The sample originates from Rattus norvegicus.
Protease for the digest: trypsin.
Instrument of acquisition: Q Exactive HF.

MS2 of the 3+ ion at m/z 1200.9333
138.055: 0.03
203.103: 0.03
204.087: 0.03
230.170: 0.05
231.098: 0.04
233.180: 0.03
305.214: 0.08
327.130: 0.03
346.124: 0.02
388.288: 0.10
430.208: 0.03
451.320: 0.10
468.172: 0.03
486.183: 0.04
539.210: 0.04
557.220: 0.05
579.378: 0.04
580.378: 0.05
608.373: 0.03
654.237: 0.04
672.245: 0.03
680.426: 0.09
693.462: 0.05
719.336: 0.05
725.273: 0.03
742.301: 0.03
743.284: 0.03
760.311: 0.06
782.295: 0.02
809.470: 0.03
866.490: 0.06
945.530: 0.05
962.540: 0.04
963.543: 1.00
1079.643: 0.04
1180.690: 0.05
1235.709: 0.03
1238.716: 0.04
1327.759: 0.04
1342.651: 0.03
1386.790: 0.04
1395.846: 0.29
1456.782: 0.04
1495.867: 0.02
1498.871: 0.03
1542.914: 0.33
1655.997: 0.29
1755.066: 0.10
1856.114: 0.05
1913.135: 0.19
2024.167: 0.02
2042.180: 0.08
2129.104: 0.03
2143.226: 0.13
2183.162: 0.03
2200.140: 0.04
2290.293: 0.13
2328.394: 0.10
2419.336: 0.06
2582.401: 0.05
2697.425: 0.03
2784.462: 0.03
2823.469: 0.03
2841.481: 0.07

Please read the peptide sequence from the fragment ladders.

Since the precursor at m/z 1200.9333 has charge 3+, its neutral mass is 3599.778 Da.

The y ions, taken from the C-terminus, build up from water plus a proton (19.018):
y1 451.320: +432.302 = K(+304.21)
y2 579.378: +128.058 = Q
y3 680.426: +101.048 = T
y4 809.470: +129.044 = E
y5 866.490: +57.020 = G
y6 963.543: +97.053 = P
y7 1395.846: +432.303 = K(+304.21)
y8 1542.914: +147.068 = F
y9 1655.997: +113.083 = L/I
y10 1755.066: +99.069 = V
y11 1856.114: +101.048 = T
y12 1913.135: +57.021 = G
y13 2042.180: +129.045 = E
y14 2143.226: +101.046 = T
y15 2290.293: +147.067 = F
y16 2419.336: +129.043 = E
y17 2582.401: +163.065 = Y
y18 2697.425: +115.024 = D
y19 2784.462: +87.037 = S
y20 2841.481: +57.019 = G
Remaining mass between the last y ion and MH+: 759.30 = residues left unassigned

b-ion ladder, read starting at the N-terminus, from a single proton (1.007):
b2 231.098: +230.091 = a gap (could be E + T, or M + V, in either order)
b3 346.124: +115.026 = D
b ion 760.311: +414.187 = residues left unassigned

From these steps alone: [230.091]D[414.187]GSDYEFTEGTVLFK[TMTpro]PGETQK[TMTpro]. Any L could be I.

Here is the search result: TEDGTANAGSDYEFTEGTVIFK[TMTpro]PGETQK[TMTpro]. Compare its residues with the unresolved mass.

TE accounts for the 230.091 gap (calc. 230.090).
GTANA accounts for the 414.187 gap (calc. 414.186).
The peptide's calculated mass is 3599.776 Da.

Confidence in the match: firm
Assigned peaks: 203.10 -> a2 | 231.10 -> b2 | 305.21 -> tag ion | 346.12 -> b3 | 451.32 -> y1 | 486.18 -> b5-H2O | 557.22 -> b6-H2O | 579.38 -> y2 | 580.38 -> internal-FK[TMTpro] | 672.25 -> b7-NH3 | 680.43 -> y3 | 693.46 -> internal-IFK[TMTpro] | 742.30 -> b8-H2O | 743.28 -> b8-NH3 | 760.31 -> b8 | 809.47 -> y4 | 866.49 -> y5 | 945.53 -> y6-H2O | 963.54 -> y6 | 1395.85 -> y7 | 1542.91 -> y8 | 1656.00 -> y9 | 1755.07 -> y10 | 1856.11 -> y11 | 1913.14 -> y12 | 2024.17 -> y13-H2O | 2042.18 -> y13 | 2143.23 -> y14 | 2290.29 -> y15 | 2419.34 -> y16 | 2582.40 -> y17 | 2697.43 -> y18 | 2784.46 -> y19 | 2823.47 -> y20-H2O | 2841.48 -> y20